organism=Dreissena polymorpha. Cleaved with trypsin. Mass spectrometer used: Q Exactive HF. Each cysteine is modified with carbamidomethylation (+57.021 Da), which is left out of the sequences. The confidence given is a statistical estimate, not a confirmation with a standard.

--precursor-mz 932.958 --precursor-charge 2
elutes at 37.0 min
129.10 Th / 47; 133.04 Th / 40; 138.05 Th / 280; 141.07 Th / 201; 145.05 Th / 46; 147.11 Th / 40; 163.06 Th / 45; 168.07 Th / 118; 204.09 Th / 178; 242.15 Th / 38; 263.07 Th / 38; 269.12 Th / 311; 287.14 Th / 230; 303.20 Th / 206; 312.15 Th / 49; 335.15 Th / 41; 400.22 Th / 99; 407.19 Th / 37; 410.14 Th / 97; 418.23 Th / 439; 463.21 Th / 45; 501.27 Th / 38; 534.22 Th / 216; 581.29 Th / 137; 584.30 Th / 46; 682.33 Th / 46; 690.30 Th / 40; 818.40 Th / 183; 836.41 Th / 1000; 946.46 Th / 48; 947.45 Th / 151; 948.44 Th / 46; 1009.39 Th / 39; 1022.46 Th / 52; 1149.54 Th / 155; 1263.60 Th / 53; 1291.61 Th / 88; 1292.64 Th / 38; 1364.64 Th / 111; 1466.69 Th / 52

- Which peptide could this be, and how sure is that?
  GTQLTTNGQQPGTYN(+0.98)GVK - 99%

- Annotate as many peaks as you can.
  {"147.11": "y1", "303.20": "y3", "418.23": "y4", "581.29": "y5", "682.33": "y6", "836.41": "y8", "1149.54": "y11", "1263.60": "y12", "1364.64": "y13", "287.14": "b3", "400.22": "b4", "501.27": "b5", "129.10": "y1-H2O", "818.40": "y8-H2O", "946.46": "y9-H2O", "947.45": "y9-NH3", "141.07": "b2-H2O", "269.12": "b3-H2O", "584.30": "b6-H2O", "242.15": "internal QL", "534.22": "internal PGTYN(+0.98)"}

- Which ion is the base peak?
  Ion: y8. m/z: 836.41. Corresponds to the last 8 residues (PGTYNGVK), charge 1+.

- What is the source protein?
  Uncharacterized protein (DPMN_176532, A0A9D4E9N2), residues 1066 to 1083.

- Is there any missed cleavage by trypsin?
  No.

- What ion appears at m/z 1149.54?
  Peak at m/z 1149.54, assigned y11: the last 11 residues (GQQPGTYNGVK), charge 1+.